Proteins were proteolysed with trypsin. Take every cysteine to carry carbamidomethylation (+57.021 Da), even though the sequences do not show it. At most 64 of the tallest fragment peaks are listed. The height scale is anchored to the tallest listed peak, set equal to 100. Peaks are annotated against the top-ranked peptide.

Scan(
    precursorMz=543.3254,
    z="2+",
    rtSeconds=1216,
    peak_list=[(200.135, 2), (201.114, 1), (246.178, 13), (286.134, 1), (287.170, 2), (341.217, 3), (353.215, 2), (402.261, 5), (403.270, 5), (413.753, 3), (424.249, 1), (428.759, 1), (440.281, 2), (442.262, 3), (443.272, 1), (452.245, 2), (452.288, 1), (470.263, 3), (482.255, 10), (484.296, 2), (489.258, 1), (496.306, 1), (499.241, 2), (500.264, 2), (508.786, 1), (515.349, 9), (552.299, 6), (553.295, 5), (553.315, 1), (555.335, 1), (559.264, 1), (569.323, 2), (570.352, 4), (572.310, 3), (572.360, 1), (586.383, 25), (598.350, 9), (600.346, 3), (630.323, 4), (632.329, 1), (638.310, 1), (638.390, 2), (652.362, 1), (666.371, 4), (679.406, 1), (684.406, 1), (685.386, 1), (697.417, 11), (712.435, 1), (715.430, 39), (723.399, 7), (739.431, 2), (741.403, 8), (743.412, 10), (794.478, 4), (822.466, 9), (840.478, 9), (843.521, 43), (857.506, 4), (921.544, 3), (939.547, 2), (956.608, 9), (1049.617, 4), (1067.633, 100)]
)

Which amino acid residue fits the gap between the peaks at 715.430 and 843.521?
Spacing 128.091 -> lysine (K), residue mass 128.095.

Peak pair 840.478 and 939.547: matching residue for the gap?
The residue mass of valine (V) is 99.068, which matches the gap of 99.069.

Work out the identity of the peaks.
y2+ = 246.178 | internal-ALGV = 341.217 | b3-H2O+ = 353.215 | y4+ = 402.261 | y8-NH3++ = 413.753 | internal-LKEA = 442.262 | b4-H2O+ = 482.255 | b4+ = 500.264 | y5+ = 515.349 | b5-H2O+ = 553.295 | y6+ = 586.383 | b6-H2O+ = 666.371 | b6+ = 684.406 | y7-H2O+ = 697.417 | y7+ = 715.430 | b7-H2O+ = 723.399 | b7+ = 741.403 | b8-H2O+ = 822.466 | b8+ = 840.478 | y8+ = 843.521 | b9-H2O+ = 921.544 | b9+ = 939.547 | y9+ = 956.608

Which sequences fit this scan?
ELKEALGVVK - very strong, 99%

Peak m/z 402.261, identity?
At m/z 402.261 the ion is y4+, which denotes the last 4 residues (GVVK), charge 1+.

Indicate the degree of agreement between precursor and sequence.
The m/z calculates to 543.3319, so the error is -11.9 ppm.